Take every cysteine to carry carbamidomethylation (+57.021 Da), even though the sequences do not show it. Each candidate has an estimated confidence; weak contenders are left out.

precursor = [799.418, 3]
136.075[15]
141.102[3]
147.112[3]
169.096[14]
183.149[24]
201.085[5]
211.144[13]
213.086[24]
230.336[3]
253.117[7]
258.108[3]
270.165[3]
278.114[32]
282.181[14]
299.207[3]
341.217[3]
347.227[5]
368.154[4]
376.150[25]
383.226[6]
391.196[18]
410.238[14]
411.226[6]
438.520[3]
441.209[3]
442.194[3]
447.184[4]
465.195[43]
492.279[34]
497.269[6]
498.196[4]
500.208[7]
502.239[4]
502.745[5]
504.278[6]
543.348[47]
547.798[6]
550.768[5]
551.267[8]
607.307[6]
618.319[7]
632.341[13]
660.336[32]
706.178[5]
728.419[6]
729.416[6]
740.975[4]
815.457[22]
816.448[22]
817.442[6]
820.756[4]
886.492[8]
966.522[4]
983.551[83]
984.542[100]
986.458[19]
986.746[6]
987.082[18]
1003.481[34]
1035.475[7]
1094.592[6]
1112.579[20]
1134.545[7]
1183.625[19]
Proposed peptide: YNILNQEQPLAQ[Deamidated]PASGQPVSLK
How sure: 0.99
Modified residues: deamidation on Q12
Matched intensity: 55%
Protein: Cell surface A33 antigen (GPA33, Q99795)
Observed mass: 2395.232 Da
Annotation: {"immonium Y": 136.075, "int(PA-CO)": 141.102, "y1": 147.112, "int(PA)": 169.096, "int(PL-CO)": 183.149, "int(AQ[Deamidated])": 201.085, "int(PL)": 211.144, "int(QE)": 258.108, "b2": 278.114, "int(PLA)": 282.181, "int(NIL)": 341.217, "y3": 347.227, "b3": 391.196, "int(QPLA)": 410.238, "int(PASGQ)": 441.209, "y10++": 492.279, "int(NQEQ)": 500.208, "b4": 504.278, "y5": 543.348, "y11-H2O++": 547.798, "b5": 618.319, "y7": 728.419, "y8": 815.457, "y9": 886.492, "y10-NH3": 966.522, "y10": 983.551, "b8-NH3": 986.458, "b8": 1003.481, "y11-H2O": 1094.592, "y11": 1112.579, "y12": 1183.625}

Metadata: Source organism: Homo sapiens. Digest: trypsin. Frag. method: HCD.